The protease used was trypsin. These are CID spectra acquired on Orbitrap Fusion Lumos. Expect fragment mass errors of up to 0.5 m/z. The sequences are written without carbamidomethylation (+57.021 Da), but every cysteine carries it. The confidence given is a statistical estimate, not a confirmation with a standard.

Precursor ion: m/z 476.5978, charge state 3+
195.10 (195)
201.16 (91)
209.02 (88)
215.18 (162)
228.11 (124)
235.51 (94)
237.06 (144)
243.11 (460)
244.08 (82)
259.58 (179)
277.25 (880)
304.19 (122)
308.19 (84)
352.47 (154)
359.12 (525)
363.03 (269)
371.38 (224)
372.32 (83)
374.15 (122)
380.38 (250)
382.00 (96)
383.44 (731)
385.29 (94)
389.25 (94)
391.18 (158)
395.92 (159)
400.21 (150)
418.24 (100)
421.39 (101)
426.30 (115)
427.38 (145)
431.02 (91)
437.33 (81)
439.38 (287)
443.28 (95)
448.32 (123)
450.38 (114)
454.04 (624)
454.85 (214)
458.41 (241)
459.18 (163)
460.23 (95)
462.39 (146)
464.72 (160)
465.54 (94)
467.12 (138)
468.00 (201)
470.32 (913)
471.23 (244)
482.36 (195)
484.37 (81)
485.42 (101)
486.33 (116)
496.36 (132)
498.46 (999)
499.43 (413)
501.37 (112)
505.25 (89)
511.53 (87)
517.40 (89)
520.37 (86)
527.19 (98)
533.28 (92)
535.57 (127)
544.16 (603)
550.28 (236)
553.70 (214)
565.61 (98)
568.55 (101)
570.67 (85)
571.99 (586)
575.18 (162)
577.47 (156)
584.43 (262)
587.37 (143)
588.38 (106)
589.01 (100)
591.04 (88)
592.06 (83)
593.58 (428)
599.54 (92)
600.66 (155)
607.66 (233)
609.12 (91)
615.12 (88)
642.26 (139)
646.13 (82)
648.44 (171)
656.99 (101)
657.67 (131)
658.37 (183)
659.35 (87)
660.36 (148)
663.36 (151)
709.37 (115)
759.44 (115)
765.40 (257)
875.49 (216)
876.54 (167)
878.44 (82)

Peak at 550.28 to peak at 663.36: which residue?
The gap equals 113.08 and corresponds to leucine or isoleucine (L/I), which has a residue mass of 113.08.

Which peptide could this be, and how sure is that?
LEVHALPDGHLAR
Assignment confidence: 0.99
Other possibilities: n/a

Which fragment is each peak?
277.25	y5^2+
383.44	y7^2+
544.16	y10^2+
359.12	y3
243.11	b2
593.58	y11^2+
765.40	y7
550.28	b5
875.49	b8
663.36	b6
496.36	y4
228.11	y2-H2O
878.44	y8